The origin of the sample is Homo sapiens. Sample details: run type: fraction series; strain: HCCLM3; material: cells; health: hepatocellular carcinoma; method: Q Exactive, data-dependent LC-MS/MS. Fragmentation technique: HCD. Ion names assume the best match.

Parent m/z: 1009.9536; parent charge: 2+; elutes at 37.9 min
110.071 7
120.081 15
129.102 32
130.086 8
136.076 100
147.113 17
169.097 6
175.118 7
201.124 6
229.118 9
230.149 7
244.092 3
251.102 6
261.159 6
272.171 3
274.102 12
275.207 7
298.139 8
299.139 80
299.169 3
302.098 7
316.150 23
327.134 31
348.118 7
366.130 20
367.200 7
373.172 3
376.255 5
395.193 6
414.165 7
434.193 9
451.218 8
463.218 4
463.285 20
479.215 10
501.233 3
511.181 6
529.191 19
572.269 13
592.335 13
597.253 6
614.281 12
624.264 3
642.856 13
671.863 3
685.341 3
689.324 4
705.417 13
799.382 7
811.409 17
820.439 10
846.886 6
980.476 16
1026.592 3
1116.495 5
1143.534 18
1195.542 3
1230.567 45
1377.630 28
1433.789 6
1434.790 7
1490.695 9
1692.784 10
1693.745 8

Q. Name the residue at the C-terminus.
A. Lysine (K)

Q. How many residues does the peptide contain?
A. 16 residues.

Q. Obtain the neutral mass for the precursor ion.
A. Neutral mass = 2 × (m/z − 1.00728) = 2017.893 Da.

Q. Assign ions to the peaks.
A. {"Imm-F": 120.08, "y1-H2O": 129.10, "y1-NH3": 130.09, "Imm-Y": 136.08, "y1": 147.11, "internal DL-CO": 201.12, "internal DL": 229.12, "internal TK": 230.15, "internal YS": 251.10, "internal LF": 261.16, "y2": 275.21, "internal SDL-H2O": 298.14, "a2": 299.14, "internal SDL": 316.15, "b2": 327.13, "internal YSD-H2O": 348.12, "internal YSD": 366.13, "y3": 376.26, "b3": 414.17, "internal SDLF": 463.22, "y4": 463.29, "internal YSDL": 479.22, "b4-H2O": 511.18, "b4": 529.19, "y9^2+": 572.27, "y5": 592.34, "b5-H2O": 624.26, "y11^2+": 689.32, "y6": 705.42, "y7": 820.44, "y14^2+": 846.89, "y8": 980.48, "y9": 1143.53, "y10": 1230.57, "y11": 1377.63, "y12": 1490.70, "y14": 1692.78}

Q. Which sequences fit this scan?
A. YYSDLFSYC(cam)DIESTKK (prob. 0.99)